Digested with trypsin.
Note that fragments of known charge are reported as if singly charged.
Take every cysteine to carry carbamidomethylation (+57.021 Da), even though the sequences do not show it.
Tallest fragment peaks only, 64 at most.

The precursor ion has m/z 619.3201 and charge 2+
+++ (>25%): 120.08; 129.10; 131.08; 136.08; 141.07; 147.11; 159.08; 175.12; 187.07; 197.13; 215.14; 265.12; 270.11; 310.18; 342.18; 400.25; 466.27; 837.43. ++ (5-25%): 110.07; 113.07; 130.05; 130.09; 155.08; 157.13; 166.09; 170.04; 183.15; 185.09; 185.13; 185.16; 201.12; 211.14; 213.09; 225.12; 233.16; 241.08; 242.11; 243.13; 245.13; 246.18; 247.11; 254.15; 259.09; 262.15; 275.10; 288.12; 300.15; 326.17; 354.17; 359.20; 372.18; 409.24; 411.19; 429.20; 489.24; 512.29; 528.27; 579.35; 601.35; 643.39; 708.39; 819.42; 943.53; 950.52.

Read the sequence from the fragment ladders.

The precursor is at m/z 619.3201, its charge is 2+, and its neutral mass is 1236.626 Da.

y ions in order from the C-terminus, measured from water plus a proton (19.018):
y1 147.11: +128.09 = K
y2 310.18: +163.07 = Y
y3 409.24: +99.06 = V
y4 466.27: +57.03 = G
y5 579.35: +113.08 = L/I
y6 708.39: +129.04 = E
y7 837.43: +129.04 = E
y8 950.52: +113.09 = L/I
MH+ minus the last y ion: 287.11 = possibly T + W

b series, N-terminal residue first, counted from a proton (1.007):
b2 159.08: +158.07 = possibly A + S, or G + T
b3 288.12: +129.04 = E

So far the sequence reads [158.07]ELEELGVYK, with masses in place of the unread parts. L = Leu or Ile.

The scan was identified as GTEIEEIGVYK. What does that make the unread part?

Gap 158.07 -> GT (158.069)
Calculated mass 1236.624 Da; observed 1236.626 Da.

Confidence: very strong, 99%
Marked peaks:
129.10,y1-H2O
130.09,y1-NH3
131.08,a2
136.08,imm(Y)
141.07,b2-H2O
147.11,y1
159.08,b2
270.11,b3-H2O
288.12,b3
300.15,EIG internal
310.18,y2
354.17,EIE-H2O internal
372.18,EIE internal
409.24,y3
429.20,EEIG internal
466.27,y4
579.35,y5
708.39,y6
819.42,y7-H2O
837.43,y7
950.52,y8